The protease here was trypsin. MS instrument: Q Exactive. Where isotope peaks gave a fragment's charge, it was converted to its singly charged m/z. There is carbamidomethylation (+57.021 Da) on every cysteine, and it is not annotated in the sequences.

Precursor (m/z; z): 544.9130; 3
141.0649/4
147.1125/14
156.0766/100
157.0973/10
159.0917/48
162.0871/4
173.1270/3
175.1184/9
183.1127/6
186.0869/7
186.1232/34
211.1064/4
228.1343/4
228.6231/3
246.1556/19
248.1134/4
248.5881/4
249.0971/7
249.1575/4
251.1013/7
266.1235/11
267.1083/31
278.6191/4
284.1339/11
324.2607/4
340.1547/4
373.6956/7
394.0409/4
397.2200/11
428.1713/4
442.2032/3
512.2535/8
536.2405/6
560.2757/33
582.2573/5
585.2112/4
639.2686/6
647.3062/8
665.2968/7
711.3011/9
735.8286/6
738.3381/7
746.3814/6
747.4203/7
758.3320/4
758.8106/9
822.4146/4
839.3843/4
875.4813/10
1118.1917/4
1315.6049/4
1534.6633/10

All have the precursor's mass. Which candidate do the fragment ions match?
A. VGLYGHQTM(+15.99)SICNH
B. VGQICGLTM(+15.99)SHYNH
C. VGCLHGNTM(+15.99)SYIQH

Option C: VGCLHGNTM(+15.99)SYIQH.

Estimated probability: 99%
Assigned peaks:
mz,ion
156.0766,y(1)
157.0973,b(2)
251.1013,internal SY
266.1235,y(2)-H2O
267.1083,y(2)-NH3
284.1339,y(2)
397.2200,y(3)
560.2757,y(4)
647.3062,y(5)
738.3381,b(7)
758.3320,y(13)-H2O(2+)
758.8106,y(13)-NH3(2+)
839.3843,b(8)